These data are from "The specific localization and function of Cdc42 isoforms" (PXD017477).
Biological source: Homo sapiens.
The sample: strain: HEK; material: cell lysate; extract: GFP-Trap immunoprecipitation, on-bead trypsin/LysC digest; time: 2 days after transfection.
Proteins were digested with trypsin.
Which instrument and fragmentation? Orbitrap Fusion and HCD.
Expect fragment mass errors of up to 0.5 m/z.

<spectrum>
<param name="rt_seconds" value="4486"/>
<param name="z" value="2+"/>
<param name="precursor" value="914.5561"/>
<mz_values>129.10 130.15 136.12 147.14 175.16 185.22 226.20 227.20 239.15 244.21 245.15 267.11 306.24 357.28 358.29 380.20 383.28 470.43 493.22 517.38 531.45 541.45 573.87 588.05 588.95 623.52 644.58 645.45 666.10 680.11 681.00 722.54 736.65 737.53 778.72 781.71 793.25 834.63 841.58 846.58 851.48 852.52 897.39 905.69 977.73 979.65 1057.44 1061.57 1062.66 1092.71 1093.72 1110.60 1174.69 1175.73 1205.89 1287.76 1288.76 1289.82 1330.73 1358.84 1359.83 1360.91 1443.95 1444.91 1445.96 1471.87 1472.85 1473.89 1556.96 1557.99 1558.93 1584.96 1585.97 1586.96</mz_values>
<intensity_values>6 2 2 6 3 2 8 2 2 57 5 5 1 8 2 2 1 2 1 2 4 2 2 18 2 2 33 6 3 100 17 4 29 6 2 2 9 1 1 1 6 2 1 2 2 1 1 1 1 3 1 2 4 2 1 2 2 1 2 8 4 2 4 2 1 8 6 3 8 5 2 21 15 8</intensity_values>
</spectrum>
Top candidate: HEILSRDPLLLAIIPK (prob. 99%)
Modified residues: none
Formula: C85H146N22O22
Monoisotopic mass: 1827.0982 Da
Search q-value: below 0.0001
Organism: Homo sapiens
Measured neutral mass: 1827.098 Da
Peaks accounted for: y(1)-H2O at 129.10, y(1) at 147.14, y(2)-H2O at 226.20, a(2) at 239.15, y(2) at 244.21, b(2) at 267.11, y(3) at 357.28, y(3) M+1 at 358.29, b(9)++ at 531.45, b(10)++ at 588.05, b(11)++ at 644.58, b(12)++ at 680.11, b(13)++ at 736.65, b(14)++ at 793.25, b(7) at 851.48, b(7) M+1 at 852.52, y(9) at 977.73, b(9) at 1061.57, y(10) at 1092.71, y(10) M+1 at 1093.72, b(10) at 1174.69, b(10) M+1 at 1175.73, b(11) at 1287.76, b(11) M+1 at 1288.76, b(12) at 1358.84, b(12) M+1 at 1359.83, a(13) at 1443.95, b(13) at 1471.87, b(13) M+1 at 1472.85, a(14) at 1556.96, b(14) at 1584.96, b(14) M+1 at 1585.97